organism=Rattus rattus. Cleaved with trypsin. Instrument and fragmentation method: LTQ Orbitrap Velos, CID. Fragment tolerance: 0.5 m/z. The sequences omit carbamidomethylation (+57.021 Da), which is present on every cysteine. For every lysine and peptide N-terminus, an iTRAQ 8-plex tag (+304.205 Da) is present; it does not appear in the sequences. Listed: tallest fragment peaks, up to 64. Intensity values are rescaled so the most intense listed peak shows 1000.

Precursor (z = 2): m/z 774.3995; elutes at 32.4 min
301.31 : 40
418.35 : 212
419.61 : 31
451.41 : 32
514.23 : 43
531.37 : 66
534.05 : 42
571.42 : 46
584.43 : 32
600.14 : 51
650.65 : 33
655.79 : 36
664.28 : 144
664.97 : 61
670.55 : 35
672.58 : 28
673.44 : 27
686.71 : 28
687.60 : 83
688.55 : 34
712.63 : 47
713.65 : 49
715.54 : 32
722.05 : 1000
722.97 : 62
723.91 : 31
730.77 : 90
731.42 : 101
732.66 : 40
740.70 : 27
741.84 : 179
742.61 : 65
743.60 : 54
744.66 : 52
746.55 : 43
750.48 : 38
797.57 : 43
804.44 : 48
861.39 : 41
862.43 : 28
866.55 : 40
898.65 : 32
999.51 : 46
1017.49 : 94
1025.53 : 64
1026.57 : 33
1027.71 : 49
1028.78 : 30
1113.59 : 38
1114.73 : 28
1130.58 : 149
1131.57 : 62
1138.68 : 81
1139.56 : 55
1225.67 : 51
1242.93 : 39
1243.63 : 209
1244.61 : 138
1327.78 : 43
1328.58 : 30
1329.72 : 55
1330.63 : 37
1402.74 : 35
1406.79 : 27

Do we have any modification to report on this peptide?
No modification to report.

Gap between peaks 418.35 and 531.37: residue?
Observed difference: 113.02. Matching residue: leucine or isoleucine (L/I). Residue mass: 113.08.

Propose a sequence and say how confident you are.
LIRGPGENGEDS - almost certain, 99%

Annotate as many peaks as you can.
418.35 is b1, 531.37 is b2, 670.55 is b3-NH3, 687.60 is b3, 688.55 is b3+i, 722.05 is b11²⁺, 804.44 is y8, 861.39 is y9, 862.43 is y9+i, 898.65 is b6, 999.51 is y10-H2O, 1017.49 is y10, 1027.71 is b7, 1028.78 is b7+i, 1113.59 is y11-NH3, 1114.73 is y11-NH3+i, 1130.58 is y11, 1131.57 is y11+i, 1327.78 is b10

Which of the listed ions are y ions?
y8, y9, y10 and y11.

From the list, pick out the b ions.
b1, b2, b3, b6, b7, b10 and b11.

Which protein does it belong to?
Protein tyrosine kinase 9-like (A6-related protein) (Predicted), isoform CRA_a (Ptk9l_predicted, A6I2Q0, Rattus norvegicus), residues 240 to 251; it is shared, with other genes numbering 1.

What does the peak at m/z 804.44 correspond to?
Peak at m/z 804.44, assigned y8: the last 8 residues (PGENGEDS), charge 1+.